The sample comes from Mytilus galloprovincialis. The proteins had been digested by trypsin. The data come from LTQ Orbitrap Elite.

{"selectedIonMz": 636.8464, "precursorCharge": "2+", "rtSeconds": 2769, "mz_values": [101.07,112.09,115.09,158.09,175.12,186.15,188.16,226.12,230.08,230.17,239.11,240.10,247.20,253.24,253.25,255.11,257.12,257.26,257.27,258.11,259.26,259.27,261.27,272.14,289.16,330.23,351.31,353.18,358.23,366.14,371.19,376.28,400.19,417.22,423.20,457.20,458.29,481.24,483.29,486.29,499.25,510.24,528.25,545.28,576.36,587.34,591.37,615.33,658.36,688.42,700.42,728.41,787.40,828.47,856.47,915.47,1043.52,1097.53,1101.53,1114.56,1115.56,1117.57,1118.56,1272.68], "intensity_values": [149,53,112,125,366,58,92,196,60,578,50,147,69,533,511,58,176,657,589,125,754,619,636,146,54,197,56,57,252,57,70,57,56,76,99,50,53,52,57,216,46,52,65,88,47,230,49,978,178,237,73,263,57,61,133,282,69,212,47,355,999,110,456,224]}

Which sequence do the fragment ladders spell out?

The neutral mass of the precursor (m/z 636.8464, 2+) is 1271.678 Da.

y series, read from the C-terminus, beginning at water plus a proton (19.018):
y1 175.12: +156.10 = R
y2 289.16: +114.04 = N
y3 417.22: +128.06 = Q
y4 545.28: +128.06 = Q
y5 658.36: +113.08 = L/I
y6 787.40: +129.04 = E
y7 915.47: +128.07 = Q
Whole peptide (MH+) minus the last y ion: 357.22 = Q with the terminal +229.16

b series (read from the N-terminus; start 1.007, a proton):
b1 358.23: +357.22 = Q with the terminal +229.16
b2 486.29: +128.06 = Q
b3 615.33: +129.04 = E
b4 728.41: +113.08 = L/I
b5 856.47: +128.06 = Q
From: last b ion; to: whole peptide (MH+ - H2O); difference: 398.20 = an unresolved gap

Peptide match (tmt)-QQEIQQNR; calc. mass 1271.679 Da. The steps do not tell L from I, so the letters chosen there are not shown by the ladders.

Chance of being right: 99%
Interpreted peaks: 615.33 (b3), 230.17 (cleaved tag), 175.12 (y1), 915.47 (y7), 728.41 (b4), 358.23 (b1), 587.34 (a3), 1272.68 (precursor), 486.29 (b2), 330.23 (a1), 658.36 (y5), 101.07 (immonium Q), 272.14 (y2-17), 856.47 (b5), 158.09 (y1-17), 545.28 (y4), 417.22 (y3), 700.42 (a4), 371.19 (int. QEI), 528.25 (y4-17), 828.47 (a5), 353.18 (int. QEI-18), 787.40 (y6), 400.19 (y3-17), 289.16 (y2), 458.29 (a2), 112.09 (immonium R-17), 499.25 (int. QEIQ)